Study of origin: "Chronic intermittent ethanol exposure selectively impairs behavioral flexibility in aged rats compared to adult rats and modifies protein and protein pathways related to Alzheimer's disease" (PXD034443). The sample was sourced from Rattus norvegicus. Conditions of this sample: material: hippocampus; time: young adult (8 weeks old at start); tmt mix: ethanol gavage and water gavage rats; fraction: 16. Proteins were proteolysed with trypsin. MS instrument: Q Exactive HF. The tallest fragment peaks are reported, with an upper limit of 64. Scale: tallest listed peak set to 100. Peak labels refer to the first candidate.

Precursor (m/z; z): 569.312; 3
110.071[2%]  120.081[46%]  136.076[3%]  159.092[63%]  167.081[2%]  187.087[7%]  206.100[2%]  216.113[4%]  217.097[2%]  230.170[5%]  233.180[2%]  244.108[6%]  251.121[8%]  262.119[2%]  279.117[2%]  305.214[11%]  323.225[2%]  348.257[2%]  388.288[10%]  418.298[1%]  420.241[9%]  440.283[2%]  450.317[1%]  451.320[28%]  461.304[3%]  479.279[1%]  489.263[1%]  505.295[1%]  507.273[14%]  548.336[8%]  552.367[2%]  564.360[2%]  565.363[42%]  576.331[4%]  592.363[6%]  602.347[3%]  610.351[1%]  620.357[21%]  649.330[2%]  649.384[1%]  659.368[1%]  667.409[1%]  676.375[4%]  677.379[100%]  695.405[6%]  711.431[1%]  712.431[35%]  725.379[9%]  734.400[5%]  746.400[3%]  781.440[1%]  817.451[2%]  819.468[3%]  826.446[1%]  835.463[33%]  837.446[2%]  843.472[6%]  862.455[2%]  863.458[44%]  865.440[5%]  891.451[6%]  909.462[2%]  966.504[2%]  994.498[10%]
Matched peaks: 451.320 [y_1 +K[+304.2071]], 565.363 [y_2 +N], 712.431 [y_3 +F], 843.472 [y_4 +M], 420.241 [b_1 +[+304.2071]-D], 507.273 [b_2 +S], 620.357 [b_3 +L], 677.379 [b_4 +G], 863.458 [b_5 +W], 994.498 [b_6 +M], 548.336 [y_2-NH3], 695.405 [y_3-NH3], 826.446 [y_4-NH3], 489.263 [b_2-H2O], 602.347 [b_3-H2O], 659.368 [b_4-H2O], 479.279 [a_2], 592.363 [a_3], 649.384 [a_4], 835.463 [a_5], 966.504 [a_6], 216.113 [GW-CO internal], 244.108 [GW internal], 251.121 [MF-CO internal], 262.119 [FN internal], 279.117 [MF internal], 120.081 [Imm-F], 159.092 [Imm-W], 305.214 [intact tag]
Suggested sequence: [+304.2071]-DSLGWMFNK[+304.2071], 99%
Modifications: a TMTpro tag on the N-terminus and a TMTpro tag on K9
Protein: Testican-1 (Spock1, A0A8I6A6U2)
Taxon: Rattus norvegicus
Measured neutral mass: 1704.914 Da
Stretches of unproven order: none